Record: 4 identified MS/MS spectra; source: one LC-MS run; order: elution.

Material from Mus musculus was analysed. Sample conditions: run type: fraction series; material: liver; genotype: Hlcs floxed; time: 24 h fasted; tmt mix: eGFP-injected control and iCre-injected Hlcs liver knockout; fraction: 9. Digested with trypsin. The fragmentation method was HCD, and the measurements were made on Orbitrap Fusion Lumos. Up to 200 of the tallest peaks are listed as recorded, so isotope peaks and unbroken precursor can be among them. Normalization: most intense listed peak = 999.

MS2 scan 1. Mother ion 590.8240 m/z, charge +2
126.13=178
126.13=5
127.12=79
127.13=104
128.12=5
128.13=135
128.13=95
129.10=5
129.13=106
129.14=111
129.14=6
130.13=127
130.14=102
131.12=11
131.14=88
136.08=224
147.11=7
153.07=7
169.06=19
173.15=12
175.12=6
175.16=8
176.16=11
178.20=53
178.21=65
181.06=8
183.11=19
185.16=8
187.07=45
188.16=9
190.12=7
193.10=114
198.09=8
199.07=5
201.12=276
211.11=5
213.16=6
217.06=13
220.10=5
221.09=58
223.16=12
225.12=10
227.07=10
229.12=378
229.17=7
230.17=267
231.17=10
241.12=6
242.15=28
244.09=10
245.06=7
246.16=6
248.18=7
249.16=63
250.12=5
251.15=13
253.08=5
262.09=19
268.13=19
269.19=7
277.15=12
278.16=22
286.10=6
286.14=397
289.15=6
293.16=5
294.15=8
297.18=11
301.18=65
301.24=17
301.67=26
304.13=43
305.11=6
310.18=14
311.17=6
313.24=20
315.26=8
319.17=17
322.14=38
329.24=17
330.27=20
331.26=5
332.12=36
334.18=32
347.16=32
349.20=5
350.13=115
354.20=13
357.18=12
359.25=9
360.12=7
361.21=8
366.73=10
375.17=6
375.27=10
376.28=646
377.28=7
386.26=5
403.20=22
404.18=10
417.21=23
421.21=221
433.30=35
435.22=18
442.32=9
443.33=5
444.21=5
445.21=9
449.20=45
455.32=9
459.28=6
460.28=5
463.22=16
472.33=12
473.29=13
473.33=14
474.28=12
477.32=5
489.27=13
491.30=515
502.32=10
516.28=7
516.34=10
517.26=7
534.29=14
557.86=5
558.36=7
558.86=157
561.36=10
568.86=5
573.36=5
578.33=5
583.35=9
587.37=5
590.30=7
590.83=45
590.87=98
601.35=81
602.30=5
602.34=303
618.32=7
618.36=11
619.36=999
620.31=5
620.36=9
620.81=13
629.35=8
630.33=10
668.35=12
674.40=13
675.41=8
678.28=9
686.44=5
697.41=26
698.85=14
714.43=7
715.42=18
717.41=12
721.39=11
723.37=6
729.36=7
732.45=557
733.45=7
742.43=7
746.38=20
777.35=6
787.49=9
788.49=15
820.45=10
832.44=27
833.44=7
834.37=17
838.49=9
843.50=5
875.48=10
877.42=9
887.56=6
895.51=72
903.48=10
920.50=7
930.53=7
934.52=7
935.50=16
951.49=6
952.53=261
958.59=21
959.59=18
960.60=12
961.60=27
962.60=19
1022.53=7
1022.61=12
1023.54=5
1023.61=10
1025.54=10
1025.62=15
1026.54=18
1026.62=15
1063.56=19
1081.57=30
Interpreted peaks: 126.13 reporter ion, 126.13 reporter ion, 127.12 reporter ion, 127.13 reporter ion, 128.12 reporter ion, 128.13 reporter ion, 128.13 reporter ion, 129.13 reporter ion, 129.14 reporter ion, 129.14 reporter ion, 130.13 reporter ion, 130.14 reporter ion, 131.14 reporter ion, 136.08 imm(Y), 169.06 internal-EG-H2O, 187.07 internal-EG, 193.10 internal-GY-CO, 201.12 a2, 211.11 b2-H2O, 221.09 internal-GY, 229.12 b2, 230.17 cleaved tag, 231.17 cleaved tag M+1, 242.15 internal-IQ, 244.09 internal-QD, 249.16 internal-YI-CO, 268.13 b3-H2O, 277.15 internal-YI, 286.14 b3, 332.12 internal-EGY-H2O, 334.18 internal-GYI, 350.13 internal-EGY, 357.18 internal-IQD, 359.25 y1-NH3, 366.73 y4²⁺, 376.28 y1, 377.28 y1 M+1, 421.21 a4, 449.20 b4, 463.22 internal-EGYI, 473.29 y2-H2O, 474.28 y2-NH3, 491.30 y2, 601.35 y3-H2O, 602.34 y3-NH3, 619.36 y3, 620.36 y3 M+1, 714.43 y4-H2O, 715.42 y4-NH3, 732.45 y4, 733.45 y4 M+1, 895.51 y5, 934.52 y6-H2O, 935.50 y6-NH3, 952.53 y6, 1063.56 y7-H2O, 1081.57 y7
ID: VEGYIQDK[+229.1629] - 99%
Intensity explained: 78%

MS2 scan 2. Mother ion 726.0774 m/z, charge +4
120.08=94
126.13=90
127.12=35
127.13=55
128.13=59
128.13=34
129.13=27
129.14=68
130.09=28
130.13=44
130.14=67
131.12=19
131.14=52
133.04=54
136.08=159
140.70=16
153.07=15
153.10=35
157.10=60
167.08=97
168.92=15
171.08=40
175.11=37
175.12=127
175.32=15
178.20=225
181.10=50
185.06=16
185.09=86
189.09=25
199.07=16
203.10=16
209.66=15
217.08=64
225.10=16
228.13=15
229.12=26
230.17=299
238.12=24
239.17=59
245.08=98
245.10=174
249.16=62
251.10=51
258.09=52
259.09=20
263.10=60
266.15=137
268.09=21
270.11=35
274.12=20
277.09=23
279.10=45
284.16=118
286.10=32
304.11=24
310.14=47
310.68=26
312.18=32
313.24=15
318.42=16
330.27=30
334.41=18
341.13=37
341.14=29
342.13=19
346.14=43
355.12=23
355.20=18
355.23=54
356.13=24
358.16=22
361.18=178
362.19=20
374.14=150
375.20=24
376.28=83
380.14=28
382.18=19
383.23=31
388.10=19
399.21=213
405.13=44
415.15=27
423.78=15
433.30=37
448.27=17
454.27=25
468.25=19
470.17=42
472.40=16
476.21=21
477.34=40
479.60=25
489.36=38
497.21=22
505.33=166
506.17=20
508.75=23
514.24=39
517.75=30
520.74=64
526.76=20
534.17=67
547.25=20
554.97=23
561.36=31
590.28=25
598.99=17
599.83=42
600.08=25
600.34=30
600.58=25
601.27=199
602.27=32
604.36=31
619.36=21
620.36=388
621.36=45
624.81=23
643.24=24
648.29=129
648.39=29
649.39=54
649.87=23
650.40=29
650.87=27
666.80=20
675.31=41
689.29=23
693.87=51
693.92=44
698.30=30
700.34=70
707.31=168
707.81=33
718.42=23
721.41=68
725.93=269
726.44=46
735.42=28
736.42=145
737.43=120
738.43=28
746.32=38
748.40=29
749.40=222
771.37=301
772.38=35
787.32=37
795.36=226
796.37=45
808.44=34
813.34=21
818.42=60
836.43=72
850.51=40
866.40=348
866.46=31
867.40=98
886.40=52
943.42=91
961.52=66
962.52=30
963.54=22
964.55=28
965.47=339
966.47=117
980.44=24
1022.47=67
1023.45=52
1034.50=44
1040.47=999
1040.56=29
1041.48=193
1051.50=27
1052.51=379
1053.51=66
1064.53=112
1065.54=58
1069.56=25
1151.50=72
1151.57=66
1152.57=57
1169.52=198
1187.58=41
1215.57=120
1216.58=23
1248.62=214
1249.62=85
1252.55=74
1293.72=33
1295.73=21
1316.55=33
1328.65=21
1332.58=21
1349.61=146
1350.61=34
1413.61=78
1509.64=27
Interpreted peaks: 120.08 imm(F), 126.13 reporter ion, 127.12 reporter ion, 127.13 reporter ion, 128.13 reporter ion, 128.13 reporter ion, 129.13 reporter ion, 129.14 reporter ion, 130.13 reporter ion, 130.14 reporter ion, 131.14 reporter ion, 133.04 imm(C(cam)), 136.08 imm(Y), 171.08 internal-ST-H2O, 175.12 y1, 189.09 internal-ST, 199.07 internal-ES-H2O, 217.08 internal-ES, 225.10 internal-SH, 230.17 cleaved tag, 245.08 internal-DE, 245.10 internal-PM[+15.9949], 251.10 internal-DY-CO, 258.09 internal-C[+57.0215]P, 259.09 internal-C[+57.0215]P M+1, 263.10 internal-FD, 270.11 internal-PGD, 274.12 internal-IC[+57.0215], 277.09 internal-M[+15.9949]E, 279.10 internal-DY, 286.10 internal-STD-H2O, 304.11 internal-STD, 310.68 b3²⁺, 312.18 y2, 330.27 a1, 341.14 internal-PGDA, 356.13 internal-PM[+15.9949]E-H2O, 374.14 internal-PM[+15.9949]E, 375.20 b4²⁺, 380.14 internal-TDY, 382.18 y3-NH3, 399.21 y3, 405.13 internal-C[+57.0215]PM[+15.9949], 477.34 a2, 497.21 y4-NH3, 505.33 b2, 514.24 y4, 517.75 b7-H2O²⁺, 520.74 y10²⁺, 526.76 b7²⁺, 534.17 internal-C[+57.0215]PM[+15.9949]E, 601.27 y5, 602.27 y5 M+1, 620.36 b3, 621.36 b3 M+1, 643.24 internal-PM[+15.9949]EPGD, 675.31 y13-CH4SO²⁺, 689.29 y18³⁺, 698.30 y13-H2O²⁺, 700.34 y6, 707.31 y13²⁺, 707.81 y13²⁺ M+1, 721.41 a4, 749.40 b4, 771.37 y7, 772.38 y7 M+1, 787.32 y14²⁺, 808.44 a5, 818.42 b5-H2O, 836.43 b5, 886.40 y8, 943.42 y9, 1022.47 y10-H2O, 1023.45 y10-NH3, 1034.50 b7-H2O, 1040.47 y10, 1041.48 y10 M+1, 1052.51 b7, 1053.51 b7 M+1, 1151.50 y11-H2O, 1169.52 y11, 1187.58 a8, 1215.57 b8, 1216.58 b8 M+1, 1252.55 y12-CH4SO, 1316.55 y12, 1328.65 b9, 1349.61 y13-CH4SO, 1350.61 y13-CH4SO M+1, 1413.61 y13, 1509.64 y14-CH4SO
ID: K[+229.1629]FDESTDYIC[+57.0215]PM[+15.9949]EPGDAVSDSHR - 95%
Intensity explained: 57%

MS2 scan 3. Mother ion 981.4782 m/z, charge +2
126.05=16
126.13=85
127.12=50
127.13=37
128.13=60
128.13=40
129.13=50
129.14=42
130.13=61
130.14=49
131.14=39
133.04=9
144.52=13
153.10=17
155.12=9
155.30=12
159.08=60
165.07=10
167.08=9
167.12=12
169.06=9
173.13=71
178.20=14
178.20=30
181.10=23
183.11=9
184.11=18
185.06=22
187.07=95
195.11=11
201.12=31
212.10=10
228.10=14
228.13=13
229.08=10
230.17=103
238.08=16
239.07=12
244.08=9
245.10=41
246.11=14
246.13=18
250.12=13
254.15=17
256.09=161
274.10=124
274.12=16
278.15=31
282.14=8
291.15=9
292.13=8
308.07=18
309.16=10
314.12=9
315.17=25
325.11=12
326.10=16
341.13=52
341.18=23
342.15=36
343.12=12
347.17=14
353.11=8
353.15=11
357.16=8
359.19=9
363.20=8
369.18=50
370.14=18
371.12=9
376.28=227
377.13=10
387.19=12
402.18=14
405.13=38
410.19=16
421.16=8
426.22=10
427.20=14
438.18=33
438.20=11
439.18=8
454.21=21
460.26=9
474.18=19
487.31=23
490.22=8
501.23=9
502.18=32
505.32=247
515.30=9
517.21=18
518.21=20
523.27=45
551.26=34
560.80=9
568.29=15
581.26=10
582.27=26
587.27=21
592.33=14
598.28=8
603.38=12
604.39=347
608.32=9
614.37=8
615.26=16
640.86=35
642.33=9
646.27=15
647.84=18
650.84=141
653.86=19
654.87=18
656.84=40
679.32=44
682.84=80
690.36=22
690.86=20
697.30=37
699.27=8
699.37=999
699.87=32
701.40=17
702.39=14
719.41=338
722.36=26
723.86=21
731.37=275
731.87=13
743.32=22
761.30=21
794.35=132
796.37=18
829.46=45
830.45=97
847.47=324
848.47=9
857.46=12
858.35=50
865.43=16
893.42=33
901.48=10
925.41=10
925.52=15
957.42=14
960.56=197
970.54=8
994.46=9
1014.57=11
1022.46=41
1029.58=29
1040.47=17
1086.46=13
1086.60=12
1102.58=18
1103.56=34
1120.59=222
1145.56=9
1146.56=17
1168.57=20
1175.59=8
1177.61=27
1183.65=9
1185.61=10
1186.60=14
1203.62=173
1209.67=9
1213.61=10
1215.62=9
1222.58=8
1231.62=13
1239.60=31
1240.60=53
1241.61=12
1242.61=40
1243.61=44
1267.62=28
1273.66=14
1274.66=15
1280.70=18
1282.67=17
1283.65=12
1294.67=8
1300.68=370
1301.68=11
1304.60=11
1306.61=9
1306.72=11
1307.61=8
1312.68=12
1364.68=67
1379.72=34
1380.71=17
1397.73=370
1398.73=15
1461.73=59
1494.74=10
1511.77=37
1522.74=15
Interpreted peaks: 126.13 reporter ion, 127.12 reporter ion, 127.13 reporter ion, 128.13 reporter ion, 128.13 reporter ion, 129.13 reporter ion, 129.14 reporter ion, 130.13 reporter ion, 130.14 reporter ion, 131.14 reporter ion, 133.04 imm(C(cam)), 159.08 a2, 167.12 internal-PP-CO, 169.06 b2-H2O, 173.13 internal-SI-CO, 183.11 internal-SI-H2O, 184.11 internal-NP-CO, 187.07 b2, 195.11 internal-PP, 201.12 internal-SI, 212.10 internal-NP, 228.13 internal-IN, 230.17 cleaved tag, 245.10 internal-PM[+15.9949], 246.11 a3, 246.13 internal-C[+57.0215]L-CO, 256.09 b3-H2O, 274.10 b3, 274.12 internal-C[+57.0215]L, 308.07 internal-M[+15.9949]C[+57.0215], 309.16 internal-NPP, 315.17 internal-SIN, 342.15 internal-PPM[+15.9949], 359.19 a4, 369.18 b4-H2O, 376.28 y1, 387.19 b4, 402.18 internal-C[+57.0215]LQ, 405.13 internal-PM[+15.9949]C[+57.0215], 421.16 internal-M[+15.9949]C[+57.0215]L, 487.31 y2-H2O, 501.23 b5, 502.18 internal-PPM[+15.9949]C[+57.0215], 505.32 y2, 517.21 internal-C[+57.0215]LQD, 518.21 internal-PM[+15.9949]C[+57.0215]L, 560.80 y7²⁺, 581.26 b6-NH3, 598.28 b6, 604.39 y3, 615.26 internal-PPM[+15.9949]C[+57.0215]L, 646.27 internal-PM[+15.9949]C[+57.0215]LQ, 650.84 y9-CH4SO²⁺, 682.84 y9²⁺, 699.37 y10-CH4SO²⁺, 699.87 y10-CH4SO²⁺ M+1, 701.40 y4-H2O, 702.39 y4-NH3, 719.41 y4, 722.36 y10-H2O²⁺, 731.37 y10²⁺, 731.87 y10²⁺ M+1, 743.32 internal-PPM[+15.9949]C[+57.0215]LQ, 761.30 internal-PM[+15.9949]C[+57.0215]LQD, 829.46 y5-H2O, 830.45 y5-NH3, 847.47 y5, 848.47 y5 M+1, 960.56 y6, 1102.58 y7-H2O, 1103.56 y7-NH3, 1120.59 y7, 1203.62 y8-CH4SO, 1267.62 y8, 1300.68 y9-CH4SO, 1301.68 y9-CH4SO M+1, 1364.68 y9, 1397.73 y10-CH4SO, 1398.73 y10-CH4SO M+1, 1461.73 y10, 1511.77 y11-CH4SO
ID: DASINPPM[+15.9949]C[+57.0215]LQDVEK[+229.1629] - 99%
Intensity explained: 75%

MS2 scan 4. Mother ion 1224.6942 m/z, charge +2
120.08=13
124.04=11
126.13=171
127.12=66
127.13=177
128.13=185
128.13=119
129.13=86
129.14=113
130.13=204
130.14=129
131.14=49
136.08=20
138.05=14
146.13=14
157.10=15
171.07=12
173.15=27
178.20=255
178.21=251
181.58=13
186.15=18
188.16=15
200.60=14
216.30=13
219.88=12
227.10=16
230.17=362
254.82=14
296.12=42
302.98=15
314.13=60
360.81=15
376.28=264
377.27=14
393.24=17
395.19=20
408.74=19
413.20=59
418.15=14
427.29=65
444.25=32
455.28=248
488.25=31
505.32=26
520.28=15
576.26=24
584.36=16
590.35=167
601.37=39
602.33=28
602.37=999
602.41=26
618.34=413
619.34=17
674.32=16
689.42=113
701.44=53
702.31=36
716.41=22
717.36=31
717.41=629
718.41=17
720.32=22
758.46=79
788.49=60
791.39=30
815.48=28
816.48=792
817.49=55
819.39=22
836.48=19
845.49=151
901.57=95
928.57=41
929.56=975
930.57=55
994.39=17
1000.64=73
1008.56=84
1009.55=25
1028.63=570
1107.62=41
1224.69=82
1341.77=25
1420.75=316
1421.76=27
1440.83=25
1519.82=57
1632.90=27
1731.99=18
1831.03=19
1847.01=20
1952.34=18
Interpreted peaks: 126.13 reporter ion, 127.12 reporter ion, 127.13 reporter ion, 128.13 reporter ion, 128.13 reporter ion, 129.13 reporter ion, 129.14 reporter ion, 130.13 reporter ion, 130.14 reporter ion, 131.14 reporter ion, 136.08 imm(Y), 157.10 internal-GV, 227.10 internal-PE, 230.17 cleaved tag, 296.12 internal-PSE-H2O, 314.13 internal-PSE, 376.28 y1, 413.20 internal-VPSE, 427.29 a2, 455.28 b2, 505.32 y2, 576.26 internal-PSEVY, 584.36 y3-H2O, 590.35 a3, 602.37 y3, 618.34 b3, 619.34 b3 M+1, 689.42 a4, 701.44 y4, 717.41 b4, 718.41 b4 M+1, 758.46 y5, 788.49 a5, 816.48 b5, 817.49 b5 M+1, 845.49 y6, 901.57 a6, 929.56 b6, 930.57 b6 M+1, 1000.64 a7, 1008.56 y7, 1009.55 y7 M+1, 1028.63 b7, 1107.62 y8, 1224.69 parent²⁺, 1341.77 b10, 1420.75 y11, 1421.76 y11 M+1, 1440.83 b11, 1519.82 y12, 1632.90 y13, 1831.03 y15, 1847.01 b15
ID: [+229.1629]-PQYVVLVPSEVYSGVPEK[+229.1629] - 99%
Intensity explained: 87%